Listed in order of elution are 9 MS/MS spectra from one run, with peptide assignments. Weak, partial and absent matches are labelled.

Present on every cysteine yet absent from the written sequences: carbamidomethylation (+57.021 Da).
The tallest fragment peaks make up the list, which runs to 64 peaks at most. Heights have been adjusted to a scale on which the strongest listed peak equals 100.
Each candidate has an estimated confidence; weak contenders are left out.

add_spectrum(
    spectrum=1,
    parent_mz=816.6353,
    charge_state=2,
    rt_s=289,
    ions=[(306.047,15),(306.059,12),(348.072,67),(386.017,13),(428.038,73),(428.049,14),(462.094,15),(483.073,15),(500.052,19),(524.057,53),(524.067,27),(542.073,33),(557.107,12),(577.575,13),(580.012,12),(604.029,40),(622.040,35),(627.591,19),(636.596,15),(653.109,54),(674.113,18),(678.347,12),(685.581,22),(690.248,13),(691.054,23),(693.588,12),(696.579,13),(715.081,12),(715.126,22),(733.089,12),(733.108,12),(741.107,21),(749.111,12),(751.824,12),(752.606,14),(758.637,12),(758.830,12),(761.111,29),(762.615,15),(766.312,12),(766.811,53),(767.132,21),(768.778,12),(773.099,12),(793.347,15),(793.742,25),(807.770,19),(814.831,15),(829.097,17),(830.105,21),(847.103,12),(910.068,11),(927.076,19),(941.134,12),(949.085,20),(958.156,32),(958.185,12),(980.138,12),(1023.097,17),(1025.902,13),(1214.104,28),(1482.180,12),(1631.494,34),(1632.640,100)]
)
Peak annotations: none made
Best match: unassigned
Neutral mass: 1631.256 Da

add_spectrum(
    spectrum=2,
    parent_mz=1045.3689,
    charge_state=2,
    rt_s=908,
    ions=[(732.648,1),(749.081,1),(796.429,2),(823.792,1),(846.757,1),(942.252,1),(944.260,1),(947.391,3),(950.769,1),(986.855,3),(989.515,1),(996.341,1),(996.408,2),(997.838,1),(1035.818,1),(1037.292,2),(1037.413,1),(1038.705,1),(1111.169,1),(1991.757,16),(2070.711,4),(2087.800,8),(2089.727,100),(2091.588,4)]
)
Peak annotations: none made
Best match: no reliable match
Neutral mass: 2088.723 Da

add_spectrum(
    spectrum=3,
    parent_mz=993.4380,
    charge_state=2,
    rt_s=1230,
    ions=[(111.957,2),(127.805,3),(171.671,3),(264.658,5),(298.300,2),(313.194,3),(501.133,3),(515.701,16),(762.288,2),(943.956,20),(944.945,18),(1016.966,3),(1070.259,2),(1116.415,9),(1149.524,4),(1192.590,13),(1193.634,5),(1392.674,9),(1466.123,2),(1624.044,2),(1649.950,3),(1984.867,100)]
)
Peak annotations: none made
Best match: no peptide assigned
Neutral mass: 1984.861 Da

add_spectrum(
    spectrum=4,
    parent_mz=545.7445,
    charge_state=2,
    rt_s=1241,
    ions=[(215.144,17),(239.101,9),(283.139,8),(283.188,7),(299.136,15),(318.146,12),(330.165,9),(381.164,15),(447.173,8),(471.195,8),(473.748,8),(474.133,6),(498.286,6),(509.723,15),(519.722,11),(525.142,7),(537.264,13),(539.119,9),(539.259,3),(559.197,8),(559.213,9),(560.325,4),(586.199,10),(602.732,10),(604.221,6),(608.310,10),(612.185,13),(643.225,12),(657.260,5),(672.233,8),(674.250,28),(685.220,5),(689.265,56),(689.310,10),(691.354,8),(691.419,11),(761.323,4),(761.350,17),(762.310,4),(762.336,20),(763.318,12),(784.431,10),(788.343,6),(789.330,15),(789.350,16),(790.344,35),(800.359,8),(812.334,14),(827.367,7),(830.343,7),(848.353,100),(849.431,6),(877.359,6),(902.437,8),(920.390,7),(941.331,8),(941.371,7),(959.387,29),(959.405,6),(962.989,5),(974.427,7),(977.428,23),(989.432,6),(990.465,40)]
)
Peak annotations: none made
Best match: no reliable match
Neutral mass: 1089.474 Da

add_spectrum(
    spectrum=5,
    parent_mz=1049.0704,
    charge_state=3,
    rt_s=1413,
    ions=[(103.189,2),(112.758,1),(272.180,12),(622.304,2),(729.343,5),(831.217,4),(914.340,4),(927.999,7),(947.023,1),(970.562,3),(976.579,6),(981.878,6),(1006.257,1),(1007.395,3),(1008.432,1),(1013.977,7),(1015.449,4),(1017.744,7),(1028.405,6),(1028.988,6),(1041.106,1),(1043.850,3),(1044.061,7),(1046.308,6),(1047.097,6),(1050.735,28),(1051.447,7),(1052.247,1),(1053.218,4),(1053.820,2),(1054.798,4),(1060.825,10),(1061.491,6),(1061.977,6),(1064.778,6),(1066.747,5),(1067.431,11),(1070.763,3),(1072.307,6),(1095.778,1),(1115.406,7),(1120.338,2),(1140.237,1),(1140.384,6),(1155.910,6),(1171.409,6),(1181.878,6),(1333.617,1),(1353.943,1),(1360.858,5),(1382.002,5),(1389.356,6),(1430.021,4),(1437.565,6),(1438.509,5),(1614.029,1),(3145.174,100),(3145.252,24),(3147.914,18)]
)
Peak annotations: none made
Best match: none found
Neutral mass: 3144.189 Da

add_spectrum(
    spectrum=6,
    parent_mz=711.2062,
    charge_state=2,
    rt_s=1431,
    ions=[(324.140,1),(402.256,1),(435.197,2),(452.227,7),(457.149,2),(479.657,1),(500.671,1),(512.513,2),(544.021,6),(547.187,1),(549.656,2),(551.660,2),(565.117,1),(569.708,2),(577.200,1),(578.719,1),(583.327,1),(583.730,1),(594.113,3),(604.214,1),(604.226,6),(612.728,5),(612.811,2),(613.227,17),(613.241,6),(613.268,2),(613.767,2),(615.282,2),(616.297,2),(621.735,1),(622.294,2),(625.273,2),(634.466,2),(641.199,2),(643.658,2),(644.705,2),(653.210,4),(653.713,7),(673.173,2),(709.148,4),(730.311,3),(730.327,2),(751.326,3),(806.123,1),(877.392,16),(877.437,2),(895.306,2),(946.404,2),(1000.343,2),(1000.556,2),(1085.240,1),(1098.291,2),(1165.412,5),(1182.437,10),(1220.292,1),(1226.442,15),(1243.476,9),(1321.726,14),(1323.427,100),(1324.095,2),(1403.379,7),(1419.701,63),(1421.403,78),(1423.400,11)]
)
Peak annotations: none made
Best match: unassigned
Neutral mass: 1420.398 Da

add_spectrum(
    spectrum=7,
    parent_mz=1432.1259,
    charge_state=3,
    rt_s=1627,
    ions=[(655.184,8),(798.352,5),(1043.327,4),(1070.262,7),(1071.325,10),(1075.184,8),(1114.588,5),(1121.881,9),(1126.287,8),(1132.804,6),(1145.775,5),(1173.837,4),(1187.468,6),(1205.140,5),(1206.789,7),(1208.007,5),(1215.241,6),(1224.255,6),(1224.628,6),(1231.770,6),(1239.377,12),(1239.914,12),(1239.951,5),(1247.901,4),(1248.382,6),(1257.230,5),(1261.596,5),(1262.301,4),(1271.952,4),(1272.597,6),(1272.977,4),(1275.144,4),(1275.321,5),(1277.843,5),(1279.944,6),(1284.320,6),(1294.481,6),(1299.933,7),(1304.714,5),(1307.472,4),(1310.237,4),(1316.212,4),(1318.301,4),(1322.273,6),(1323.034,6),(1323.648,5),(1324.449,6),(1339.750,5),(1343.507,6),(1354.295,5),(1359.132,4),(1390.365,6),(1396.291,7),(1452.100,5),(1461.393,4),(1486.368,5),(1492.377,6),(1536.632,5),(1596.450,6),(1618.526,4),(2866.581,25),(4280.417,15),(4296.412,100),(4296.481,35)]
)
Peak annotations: none made
Best match: none found
Neutral mass: 4293.356 Da

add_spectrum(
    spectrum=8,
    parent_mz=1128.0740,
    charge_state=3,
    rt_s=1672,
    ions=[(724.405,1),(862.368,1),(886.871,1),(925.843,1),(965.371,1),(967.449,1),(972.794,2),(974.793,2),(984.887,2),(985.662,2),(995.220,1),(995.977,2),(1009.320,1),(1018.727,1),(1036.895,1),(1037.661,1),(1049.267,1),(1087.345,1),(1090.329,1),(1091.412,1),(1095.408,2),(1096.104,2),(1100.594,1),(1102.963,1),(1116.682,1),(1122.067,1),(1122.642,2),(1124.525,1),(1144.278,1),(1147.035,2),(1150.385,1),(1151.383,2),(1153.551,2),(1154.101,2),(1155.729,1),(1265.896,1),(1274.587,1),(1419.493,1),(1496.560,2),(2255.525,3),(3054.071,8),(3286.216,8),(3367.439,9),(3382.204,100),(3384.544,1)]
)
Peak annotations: none made
Best match: none found
Neutral mass: 3381.200 Da

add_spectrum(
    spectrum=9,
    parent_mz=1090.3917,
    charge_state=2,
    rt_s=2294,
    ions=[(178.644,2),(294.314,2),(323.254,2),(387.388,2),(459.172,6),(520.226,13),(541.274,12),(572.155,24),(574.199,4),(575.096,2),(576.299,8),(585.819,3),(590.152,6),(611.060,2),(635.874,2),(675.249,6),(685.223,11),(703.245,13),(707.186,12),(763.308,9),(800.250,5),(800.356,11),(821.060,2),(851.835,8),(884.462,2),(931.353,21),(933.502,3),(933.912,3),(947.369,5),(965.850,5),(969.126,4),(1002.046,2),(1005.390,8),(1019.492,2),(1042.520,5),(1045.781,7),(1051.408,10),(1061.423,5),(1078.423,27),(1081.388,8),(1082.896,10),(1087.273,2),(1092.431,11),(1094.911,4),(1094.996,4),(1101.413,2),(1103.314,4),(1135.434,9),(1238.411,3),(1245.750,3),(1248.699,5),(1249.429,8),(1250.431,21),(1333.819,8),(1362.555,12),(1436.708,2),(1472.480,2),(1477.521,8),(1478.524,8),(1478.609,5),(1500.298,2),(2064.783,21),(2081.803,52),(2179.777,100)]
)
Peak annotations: none made
Best match: none found
Neutral mass: 2178.769 Da

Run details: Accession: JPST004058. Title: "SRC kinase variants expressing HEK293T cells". The sample was prepared from Homo sapiens. The sample: strain: HEK293T; material: cell lysate; extract: TiO2 phosphopeptide enrichment. Proteins were proteolysed with trypsin.